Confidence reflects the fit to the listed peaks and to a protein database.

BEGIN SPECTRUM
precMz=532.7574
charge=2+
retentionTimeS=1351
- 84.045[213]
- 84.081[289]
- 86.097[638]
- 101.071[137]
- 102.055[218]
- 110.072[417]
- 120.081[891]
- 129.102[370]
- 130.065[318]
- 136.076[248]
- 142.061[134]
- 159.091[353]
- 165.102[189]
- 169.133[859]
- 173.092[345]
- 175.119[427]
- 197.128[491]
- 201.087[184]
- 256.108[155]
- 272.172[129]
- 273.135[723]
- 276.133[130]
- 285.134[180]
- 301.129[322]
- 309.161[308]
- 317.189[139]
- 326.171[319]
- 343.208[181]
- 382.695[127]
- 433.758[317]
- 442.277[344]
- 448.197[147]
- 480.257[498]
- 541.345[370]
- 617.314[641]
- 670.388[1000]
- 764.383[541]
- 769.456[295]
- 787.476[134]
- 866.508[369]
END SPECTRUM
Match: NWFHYAAR
ID confidence: secure, 99%
Close rivals: -
Elemental formula: C51H65N15O11; Precursor error: +1.4 ppm; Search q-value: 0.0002; Source protein: Nonsense-mediated mRNA decay factor SMG9 (SMG9, Q9H0W8); Location: 494-501; Organism: Homo sapiens; Observed mass: 1063.500 Da
Fragment ions:
imm. H 110.072
imm. F 120.081
imm. Y 136.076
imm. W 159.091
y1 175.119
a2 273.135
int FH 285.134
b2 301.129
y5++ 309.161
y3 317.189
y6++ 382.695
b3 448.197
y4 480.257
y5 617.314
y6 764.383

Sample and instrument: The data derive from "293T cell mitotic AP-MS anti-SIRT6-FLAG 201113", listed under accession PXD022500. The biological source of the sample is Homo sapiens. Sample details: strain: HEK293T; material: cells; treatment: paclitaxel (mitotic arrest); time: mitosis; medium: DMEM with 10% fetal bovine serum; extract: anti-FLAG immunoprecipitation, in-gel digest. Proteins were cut into peptides with trypsin. Note that the data were acquired on Q Exactive HF with HCD fragmentation.